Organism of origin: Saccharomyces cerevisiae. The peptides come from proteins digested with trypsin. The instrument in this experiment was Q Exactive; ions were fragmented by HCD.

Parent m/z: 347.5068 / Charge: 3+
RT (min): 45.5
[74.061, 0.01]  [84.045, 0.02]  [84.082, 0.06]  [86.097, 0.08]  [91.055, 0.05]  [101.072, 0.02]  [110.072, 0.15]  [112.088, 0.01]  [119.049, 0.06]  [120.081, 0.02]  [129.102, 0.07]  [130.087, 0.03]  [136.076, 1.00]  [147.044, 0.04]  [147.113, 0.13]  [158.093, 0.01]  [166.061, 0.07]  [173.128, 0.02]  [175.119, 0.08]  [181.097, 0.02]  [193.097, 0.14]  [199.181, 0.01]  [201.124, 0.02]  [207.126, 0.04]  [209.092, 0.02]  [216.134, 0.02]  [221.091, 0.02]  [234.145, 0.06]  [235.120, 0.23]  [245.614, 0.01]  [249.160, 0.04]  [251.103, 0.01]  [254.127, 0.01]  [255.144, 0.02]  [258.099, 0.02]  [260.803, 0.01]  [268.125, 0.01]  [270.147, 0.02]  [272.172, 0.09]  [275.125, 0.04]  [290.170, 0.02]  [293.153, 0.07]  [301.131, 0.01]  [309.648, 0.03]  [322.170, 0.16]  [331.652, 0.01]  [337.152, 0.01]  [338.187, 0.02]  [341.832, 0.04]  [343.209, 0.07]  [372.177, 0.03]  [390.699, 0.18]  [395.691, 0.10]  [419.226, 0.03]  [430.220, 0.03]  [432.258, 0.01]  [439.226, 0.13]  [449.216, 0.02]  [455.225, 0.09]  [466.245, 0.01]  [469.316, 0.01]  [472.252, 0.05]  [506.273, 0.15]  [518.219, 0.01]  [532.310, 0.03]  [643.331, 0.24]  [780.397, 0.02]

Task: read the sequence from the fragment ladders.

Converting the precursor at m/z 347.5068 (3+) to neutral mass gives 1039.499 Da.

The y ions, taken from the C-terminus, build up from water plus a proton (19.018):
y1 175.119: +156.101 = R
y2 272.172: +97.053 = P
y3 343.209: +71.037 = A
y4 506.273: +163.064 = Y
y5 643.331: +137.058 = H
y6 780.397: +137.066 = H
From the last y ion up to MH+: 260.11 = a gap consistent with L/I + M(+15.99), or P + Y

Sequence with mass gaps: [gap 260.11]HHYAPR.

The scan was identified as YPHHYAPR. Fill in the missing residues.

YP weighs 260.116, for the gap of 260.11.
The whole peptide comes to 1039.499 Da, against 1039.499 measured.

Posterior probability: 99%
Fragment assignments: {"immonium H": 110.072, "immonium R-NH3": 112.088, "immonium Y": 136.076, "y1-NH3": 158.093, "y1": 175.119, "int. PH-CO": 207.126, "int. PH": 235.120, "y2-NH3": 255.144, "y6+++": 260.803, "b4++": 268.125, "y2": 272.172, "int. HH": 275.125, "y7+++": 293.153, "int. HY": 301.131, "y5++": 322.170, "parent-NH3+++": 341.832, "y3": 343.209, "int. PHH": 372.177, "y6++": 390.699, "y7++": 439.226, "y4": 506.273, "y5": 643.331, "y6": 780.397}